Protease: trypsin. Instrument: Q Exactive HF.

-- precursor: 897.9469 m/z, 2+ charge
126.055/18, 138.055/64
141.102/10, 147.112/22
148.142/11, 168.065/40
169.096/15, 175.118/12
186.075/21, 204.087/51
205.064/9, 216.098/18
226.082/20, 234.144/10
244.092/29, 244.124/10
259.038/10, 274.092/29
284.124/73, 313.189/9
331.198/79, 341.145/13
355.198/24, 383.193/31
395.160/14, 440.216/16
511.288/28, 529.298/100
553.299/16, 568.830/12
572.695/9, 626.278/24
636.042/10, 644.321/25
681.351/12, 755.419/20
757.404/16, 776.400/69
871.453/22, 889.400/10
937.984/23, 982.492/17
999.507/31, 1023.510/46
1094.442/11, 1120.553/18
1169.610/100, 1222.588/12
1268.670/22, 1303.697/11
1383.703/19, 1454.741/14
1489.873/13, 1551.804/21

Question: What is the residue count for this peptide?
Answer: A total of 17 residues.

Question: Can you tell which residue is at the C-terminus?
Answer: K = lysine.

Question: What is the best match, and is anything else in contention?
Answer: NEPADVGLQNLDPTPSK
Confidence: confident
Alternative assignments: none found

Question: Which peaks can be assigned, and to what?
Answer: internal-PA-28 141.10, y1 147.11, internal-PA 169.10, a2 216.10, b2-18 226.08, y2 234.14, b2 244.09, internal-PAD 284.12, y3-18 313.19, y3 331.20, b3 341.15, internal-PADV 383.19, b4-17 395.16, internal-NLDP 440.22, y5-18 511.29, y5 529.30, internal-PADVGL 553.30, b6 626.28, y6 644.32, y7 757.40, y15^2+ 776.40, y8 871.45, y9-17 982.49, y9 999.51, y11 1169.61, y12 1268.67, y13 1383.70, y14 1454.74, y15 1551.80

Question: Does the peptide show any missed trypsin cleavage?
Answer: No.